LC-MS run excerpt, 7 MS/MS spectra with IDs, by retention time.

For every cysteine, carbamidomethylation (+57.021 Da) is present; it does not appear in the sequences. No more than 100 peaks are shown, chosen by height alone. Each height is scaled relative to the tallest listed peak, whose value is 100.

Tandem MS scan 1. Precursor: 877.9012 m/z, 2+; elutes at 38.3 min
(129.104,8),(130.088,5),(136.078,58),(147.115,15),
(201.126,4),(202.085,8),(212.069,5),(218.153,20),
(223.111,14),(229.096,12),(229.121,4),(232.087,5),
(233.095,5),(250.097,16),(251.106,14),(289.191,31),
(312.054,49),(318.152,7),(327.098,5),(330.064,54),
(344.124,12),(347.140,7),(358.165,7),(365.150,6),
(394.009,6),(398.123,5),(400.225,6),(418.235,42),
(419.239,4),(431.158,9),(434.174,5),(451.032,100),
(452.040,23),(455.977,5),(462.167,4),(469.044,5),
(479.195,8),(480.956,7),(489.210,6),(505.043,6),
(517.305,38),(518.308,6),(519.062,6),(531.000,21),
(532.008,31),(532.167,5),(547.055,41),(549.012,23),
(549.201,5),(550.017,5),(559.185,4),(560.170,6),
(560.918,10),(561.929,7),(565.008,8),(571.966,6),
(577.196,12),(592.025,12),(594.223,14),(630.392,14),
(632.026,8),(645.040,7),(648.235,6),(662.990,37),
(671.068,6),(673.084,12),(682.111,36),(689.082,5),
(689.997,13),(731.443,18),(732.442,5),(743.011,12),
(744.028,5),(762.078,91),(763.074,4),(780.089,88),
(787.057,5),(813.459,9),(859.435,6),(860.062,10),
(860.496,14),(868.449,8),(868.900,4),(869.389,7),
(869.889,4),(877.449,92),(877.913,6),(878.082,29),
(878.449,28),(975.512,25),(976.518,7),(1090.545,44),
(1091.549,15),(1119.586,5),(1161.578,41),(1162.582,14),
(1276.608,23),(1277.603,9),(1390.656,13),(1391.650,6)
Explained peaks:
Imm-Y 136.078
y10 1090.545
y4 418.235
y11 1161.578
y5 517.305
y3 289.191
y9 975.512
y12 1276.608
y2 218.153
y7 731.443
y1 147.115
y10 isotope 1091.549
a2 223.111
y11 isotope 1162.582
b2 251.106
b5 594.223
y6 630.392
y13 1390.656
internal NND 344.124
b5-NH3 577.196
y12 isotope 1277.603
internal SNND 431.158
b4 479.195
y1-H2O 129.104
precursor-NH3²⁺ 869.389
y9 isotope 976.518
b3-H2O 347.140
y13 isotope 1391.650
b6-NH3 648.235
b3 365.150
y4-H2O 400.225
y5 isotope 518.308
b2-H2O 233.095
y7 isotope 732.442
y1-NH3 130.088
precursor-NH3²⁺ isotope 869.889
y4 isotope 419.239
b4-NH3 462.167
precursor-H2O²⁺ 868.900
y2-NH3 201.126
Assignment: YSNNDADDETIVEAAK [secure, 99%]
Elemental formula: C72H111N19O32
Precursor mass error: +13.4 ppm
Protein match: ABC transporter ATP-binding protein (BTBSAS_160006, A0A1D2L2S1)
Position in protein: 458-473
Neutral mass: 1753.788 Da

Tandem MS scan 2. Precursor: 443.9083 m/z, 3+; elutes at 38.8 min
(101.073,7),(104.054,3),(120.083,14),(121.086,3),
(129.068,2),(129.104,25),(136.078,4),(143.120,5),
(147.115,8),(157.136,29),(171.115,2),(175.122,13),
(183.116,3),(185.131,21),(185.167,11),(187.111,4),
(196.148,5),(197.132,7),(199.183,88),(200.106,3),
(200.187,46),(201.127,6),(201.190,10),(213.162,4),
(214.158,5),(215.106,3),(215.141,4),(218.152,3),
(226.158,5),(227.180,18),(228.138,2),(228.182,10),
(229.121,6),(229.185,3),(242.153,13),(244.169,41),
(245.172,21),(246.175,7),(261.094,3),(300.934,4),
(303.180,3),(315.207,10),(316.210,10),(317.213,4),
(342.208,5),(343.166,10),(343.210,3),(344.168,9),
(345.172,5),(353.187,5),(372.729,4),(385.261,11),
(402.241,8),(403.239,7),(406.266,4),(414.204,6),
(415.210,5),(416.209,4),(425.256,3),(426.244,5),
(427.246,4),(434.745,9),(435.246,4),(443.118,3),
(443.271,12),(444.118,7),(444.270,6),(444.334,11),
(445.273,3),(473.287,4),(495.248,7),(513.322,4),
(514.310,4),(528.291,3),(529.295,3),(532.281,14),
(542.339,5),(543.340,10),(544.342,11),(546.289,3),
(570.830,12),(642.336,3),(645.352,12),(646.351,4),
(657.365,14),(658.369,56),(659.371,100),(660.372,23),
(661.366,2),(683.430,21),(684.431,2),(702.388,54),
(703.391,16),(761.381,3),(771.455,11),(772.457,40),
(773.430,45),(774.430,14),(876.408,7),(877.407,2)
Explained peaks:
Imm-F 120.083
b3 242.153
y1 175.122
y7 876.408
a2 101.073
y8²⁺ 495.248
a3 214.158
y6 761.381
Imm-F isotope 121.086
y4 546.289
y7 isotope 877.407
b2 129.068
Assignment: GAIVIDNTSHFR [probable, 90%]
Elemental formula: C58H92N18O18
Precursor mass error: +14.5 ppm
Protein match: Aspartate-semialdehyde dehydrogenase (asd, A0A1D2LWF2)
Position in protein: 90-101
Neutral mass: 1328.703 Da

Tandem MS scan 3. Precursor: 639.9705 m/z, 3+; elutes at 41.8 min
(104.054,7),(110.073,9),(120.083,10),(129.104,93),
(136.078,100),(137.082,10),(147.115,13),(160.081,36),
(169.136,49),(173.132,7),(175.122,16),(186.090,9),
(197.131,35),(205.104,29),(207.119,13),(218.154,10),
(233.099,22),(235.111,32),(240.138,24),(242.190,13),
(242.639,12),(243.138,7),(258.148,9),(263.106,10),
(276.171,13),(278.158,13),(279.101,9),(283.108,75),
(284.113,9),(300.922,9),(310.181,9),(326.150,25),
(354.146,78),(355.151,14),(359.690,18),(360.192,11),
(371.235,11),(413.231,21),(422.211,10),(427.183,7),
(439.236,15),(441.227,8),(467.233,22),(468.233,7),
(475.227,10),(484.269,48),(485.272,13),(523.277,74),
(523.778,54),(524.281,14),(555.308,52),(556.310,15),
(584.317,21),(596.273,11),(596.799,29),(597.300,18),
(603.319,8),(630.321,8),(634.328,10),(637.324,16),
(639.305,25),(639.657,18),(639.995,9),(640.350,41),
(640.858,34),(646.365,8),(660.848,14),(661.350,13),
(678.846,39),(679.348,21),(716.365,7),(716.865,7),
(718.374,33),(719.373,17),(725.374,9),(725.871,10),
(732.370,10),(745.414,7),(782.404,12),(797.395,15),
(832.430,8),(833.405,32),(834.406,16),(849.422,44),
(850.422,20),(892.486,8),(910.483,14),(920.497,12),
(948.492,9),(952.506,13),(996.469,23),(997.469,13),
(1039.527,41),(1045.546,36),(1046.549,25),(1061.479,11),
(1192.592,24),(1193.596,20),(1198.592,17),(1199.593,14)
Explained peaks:
Imm-Y 136.078
y12²⁺ 678.846
a2 235.111
y12²⁺ isotope 679.348
y1 175.122
y8 952.506
y6 782.404
Imm-F 120.083
Imm-Y isotope 137.082
b2 263.106
Imm-H 110.073
y11²⁺ 630.321
y3 441.227
Assignment: DFNANPGSYGLQNVHER [probable, 90%]
Elemental formula: C82H120N26O28
Precursor mass error: +6.8 ppm
Neutral mass: 1916.890 Da

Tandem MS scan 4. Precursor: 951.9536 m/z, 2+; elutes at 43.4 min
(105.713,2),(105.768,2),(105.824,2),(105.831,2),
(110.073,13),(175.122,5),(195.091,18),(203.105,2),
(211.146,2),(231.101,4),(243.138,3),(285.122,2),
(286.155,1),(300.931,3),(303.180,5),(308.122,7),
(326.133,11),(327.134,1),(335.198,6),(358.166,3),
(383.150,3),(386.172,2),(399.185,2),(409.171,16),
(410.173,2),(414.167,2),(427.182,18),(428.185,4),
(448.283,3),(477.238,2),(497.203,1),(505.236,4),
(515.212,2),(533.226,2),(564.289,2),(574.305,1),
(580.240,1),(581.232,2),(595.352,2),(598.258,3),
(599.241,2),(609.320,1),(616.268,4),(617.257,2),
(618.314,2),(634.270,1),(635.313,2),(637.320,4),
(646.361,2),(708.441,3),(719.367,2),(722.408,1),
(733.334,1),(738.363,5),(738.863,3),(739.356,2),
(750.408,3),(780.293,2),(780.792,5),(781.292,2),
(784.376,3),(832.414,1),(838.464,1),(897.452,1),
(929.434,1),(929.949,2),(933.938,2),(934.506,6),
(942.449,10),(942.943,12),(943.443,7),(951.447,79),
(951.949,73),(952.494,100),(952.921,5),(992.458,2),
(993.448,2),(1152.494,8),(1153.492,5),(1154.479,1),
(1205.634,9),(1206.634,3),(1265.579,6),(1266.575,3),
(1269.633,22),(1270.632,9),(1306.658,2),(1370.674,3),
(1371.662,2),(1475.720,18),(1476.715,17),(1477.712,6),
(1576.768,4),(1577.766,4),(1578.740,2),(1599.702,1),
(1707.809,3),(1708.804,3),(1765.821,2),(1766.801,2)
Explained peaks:
precursor²⁺ 951.949
y11 1269.633
precursor-H2O²⁺ 942.943
y11-CH4SO 1205.634
y11 isotope 1270.632
precursor-H2O²⁺ isotope 943.443
y8-CH4SO 934.506
y1 175.122
b6-H2O 616.268
b2 231.101
y11-CH4SO isotope 1206.634
y12 1370.674
y6 784.376
b6-NH3 617.257
b4-H2O 414.167
y4 564.289
b5 533.226
y11²⁺ 635.313
a2 203.105
b5-H2O 515.212
y7 897.452
b6 634.270
Assignment: TESNTTPSSTLGYELM(ox)R [secure, 99%]
Elemental formula: C78H127N21O32S
Precursor mass error: +13.1 ppm
Protein match: DUF2507 domain-containing protein (BTBSAS_100017, A0A1D2LT86)
Position in protein: 2-18
Neutral mass: 1901.893 Da
Looks chimeric with: HGMTPIICCGETLEQR/2 at m/z 951.45, with b2 195.091, y2 303.180, b3 326.133, b4 427.182, b6 637.320, y5 646.361, b7 750.408, y8 992.458, y9 1152.494, y10 1265.579, y12 1475.720, y13 1576.768, b14 1599.702, y14 1707.809

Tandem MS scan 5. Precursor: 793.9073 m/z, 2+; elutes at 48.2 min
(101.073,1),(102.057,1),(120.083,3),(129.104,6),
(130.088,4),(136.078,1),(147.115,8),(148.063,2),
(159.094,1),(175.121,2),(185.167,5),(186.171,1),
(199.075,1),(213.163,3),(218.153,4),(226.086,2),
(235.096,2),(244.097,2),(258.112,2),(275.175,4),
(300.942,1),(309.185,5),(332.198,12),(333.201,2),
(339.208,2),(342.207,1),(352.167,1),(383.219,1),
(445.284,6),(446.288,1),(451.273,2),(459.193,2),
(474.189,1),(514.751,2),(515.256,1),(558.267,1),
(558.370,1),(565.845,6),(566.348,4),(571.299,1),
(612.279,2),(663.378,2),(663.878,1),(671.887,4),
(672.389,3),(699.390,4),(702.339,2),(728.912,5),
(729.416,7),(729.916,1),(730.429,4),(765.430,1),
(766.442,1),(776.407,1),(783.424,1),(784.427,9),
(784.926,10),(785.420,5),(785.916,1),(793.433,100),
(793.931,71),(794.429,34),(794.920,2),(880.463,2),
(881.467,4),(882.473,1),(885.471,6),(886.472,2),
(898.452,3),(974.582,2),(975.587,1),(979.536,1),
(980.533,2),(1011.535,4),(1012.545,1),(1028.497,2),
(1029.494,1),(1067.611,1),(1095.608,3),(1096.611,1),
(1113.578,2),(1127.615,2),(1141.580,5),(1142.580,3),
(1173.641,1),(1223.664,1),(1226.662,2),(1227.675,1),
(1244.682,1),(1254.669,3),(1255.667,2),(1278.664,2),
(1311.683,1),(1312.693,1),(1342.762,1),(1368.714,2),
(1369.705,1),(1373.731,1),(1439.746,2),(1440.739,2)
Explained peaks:
b7 885.471
b6 699.390
b9 1095.608
b12 1439.746
b12 isotope 1440.739
y2 235.096
y6 702.339
b7 isotope 886.472
y1 148.063
b9 isotope 1096.611
Imm-Q 101.073
b10 1223.664
y4-H2O 474.189
Imm-W 159.094
Imm-E 102.057
a9 1067.611
Assignment: RVNVTEWPIQESE [probable, 90%]
Elemental formula: C69H107N19O24
Precursor mass error: +16.6 ppm
Neutral mass: 1585.800 Da

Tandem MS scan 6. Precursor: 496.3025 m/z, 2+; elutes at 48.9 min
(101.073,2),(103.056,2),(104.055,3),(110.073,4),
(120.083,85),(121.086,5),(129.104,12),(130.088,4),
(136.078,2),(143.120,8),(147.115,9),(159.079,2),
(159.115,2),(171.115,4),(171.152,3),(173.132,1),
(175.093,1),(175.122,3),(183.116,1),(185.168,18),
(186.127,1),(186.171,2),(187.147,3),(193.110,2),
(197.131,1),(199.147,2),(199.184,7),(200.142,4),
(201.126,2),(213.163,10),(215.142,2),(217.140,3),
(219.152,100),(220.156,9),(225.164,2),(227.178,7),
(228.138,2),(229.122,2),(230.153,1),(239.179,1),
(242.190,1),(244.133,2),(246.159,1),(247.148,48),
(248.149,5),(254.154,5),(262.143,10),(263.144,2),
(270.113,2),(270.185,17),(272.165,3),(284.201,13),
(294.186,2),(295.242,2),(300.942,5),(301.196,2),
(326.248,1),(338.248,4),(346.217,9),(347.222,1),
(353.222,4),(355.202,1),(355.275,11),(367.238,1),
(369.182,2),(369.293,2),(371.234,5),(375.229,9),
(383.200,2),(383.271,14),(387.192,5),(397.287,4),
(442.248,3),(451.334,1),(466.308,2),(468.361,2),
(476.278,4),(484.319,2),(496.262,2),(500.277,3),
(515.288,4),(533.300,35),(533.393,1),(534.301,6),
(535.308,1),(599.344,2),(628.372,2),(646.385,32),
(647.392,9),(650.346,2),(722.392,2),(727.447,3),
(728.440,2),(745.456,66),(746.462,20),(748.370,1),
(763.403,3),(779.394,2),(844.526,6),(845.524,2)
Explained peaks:
a2 219.152
Imm-F 120.083
y7 745.456
b2 247.148
y5 533.300
y6 646.385
y7 isotope 746.462
internal VI-CO 185.168
internal VIG 270.185
y1-H2O 129.104
y2 262.143
internal VI 213.163
y3 375.229
y6 isotope 647.392
a2 isotope 220.156
b3 346.217
y1 147.115
internal IG-CO 143.120
y8 844.526
y5 isotope 534.301
internal GTLD 387.192
internal VIGT 371.234
internal IGT-H2O 254.154
Imm-F isotope 121.086
b2 isotope 248.149
internal IG 171.115
y4 476.278
y5-H2O 515.288
y1-NH3 130.088
internal TL-CO 187.147
y7-H2O 727.447
internal IGT 272.165
internal VV-CO 171.152
internal VV 199.147
internal LD-CO 201.126
internal LD 229.122
internal TL 215.142
internal GT 159.079
y6-H2O 628.372
y8 isotope 845.524
y2 isotope 263.144
internal VI-CO isotope 186.171
y2-H2O 244.133
b3 isotope 347.222
internal TL-H2O 197.131
y5 2nd isotope 535.308
Assignment: FVVIGTLDK [secure, 99%]
Elemental formula: C47H78N10O13
Precursor mass error: +15.6 ppm
Neutral mass: 990.590 Da

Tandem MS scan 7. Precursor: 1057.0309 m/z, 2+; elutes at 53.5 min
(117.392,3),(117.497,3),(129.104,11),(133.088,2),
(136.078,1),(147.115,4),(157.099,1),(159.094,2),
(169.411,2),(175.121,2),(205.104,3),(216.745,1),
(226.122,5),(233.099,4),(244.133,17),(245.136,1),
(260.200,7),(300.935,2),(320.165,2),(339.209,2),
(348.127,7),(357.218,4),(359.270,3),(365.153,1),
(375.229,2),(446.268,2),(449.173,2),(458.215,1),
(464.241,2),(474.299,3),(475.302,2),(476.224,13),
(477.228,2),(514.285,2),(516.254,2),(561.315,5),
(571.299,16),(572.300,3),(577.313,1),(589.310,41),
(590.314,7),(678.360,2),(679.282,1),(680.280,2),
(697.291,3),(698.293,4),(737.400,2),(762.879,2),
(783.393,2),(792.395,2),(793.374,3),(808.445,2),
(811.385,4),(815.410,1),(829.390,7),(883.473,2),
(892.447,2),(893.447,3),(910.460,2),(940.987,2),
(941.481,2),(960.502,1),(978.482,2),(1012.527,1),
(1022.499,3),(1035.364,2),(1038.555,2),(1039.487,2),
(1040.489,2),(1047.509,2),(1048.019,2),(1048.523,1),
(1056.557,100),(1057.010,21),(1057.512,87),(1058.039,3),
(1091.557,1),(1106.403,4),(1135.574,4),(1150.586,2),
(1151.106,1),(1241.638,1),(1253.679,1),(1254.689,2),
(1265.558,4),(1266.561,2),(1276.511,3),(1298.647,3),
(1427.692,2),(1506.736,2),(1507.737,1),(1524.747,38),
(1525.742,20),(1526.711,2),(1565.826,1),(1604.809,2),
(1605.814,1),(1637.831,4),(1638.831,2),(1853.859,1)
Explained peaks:
b5 589.310
y13 1524.747
y13 isotope 1525.742
internal DK 244.133
b5-H2O 571.299
b4 476.224
y1-H2O 129.104
b5 isotope 590.314
b3 348.127
y2 260.200
a5 561.315
y3-H2O 357.218
y14 1637.831
y10 1135.574
y1 147.115
b2 233.099
y9 1022.499
a2 205.104
y11 1298.647
y8 893.447
b5-H2O isotope 572.300
y15²⁺ 883.473
y3 375.229
y14 isotope 1638.831
y12 1427.692
y16²⁺ isotope 941.481
b4 isotope 477.228
y4 446.268
y13-H2O 1506.736
b8 978.482
y13²⁺ 762.879
y16²⁺ 940.987
y6 678.360
b4-H2O 458.215
y13-H2O isotope 1507.737
b7 815.410
internal DK isotope 245.136
y5 577.313
Imm-Y 136.078
b9 1091.557
b16 1853.859
Assignment: TMDKLPEYLETNTMADLK [secure, 99%]
Elemental formula: C91H149N21O32S2
Precursor mass error: +16.7 ppm
Neutral mass: 2112.047 Da

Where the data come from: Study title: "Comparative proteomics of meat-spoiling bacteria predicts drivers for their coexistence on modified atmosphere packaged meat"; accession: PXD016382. Sample conditions: material: bacterial cells; medium: meat simulation medium; time: exponential growth phase. Digestion of the proteins employed trypsin. Setup: Q Exactive HF-X, HCD.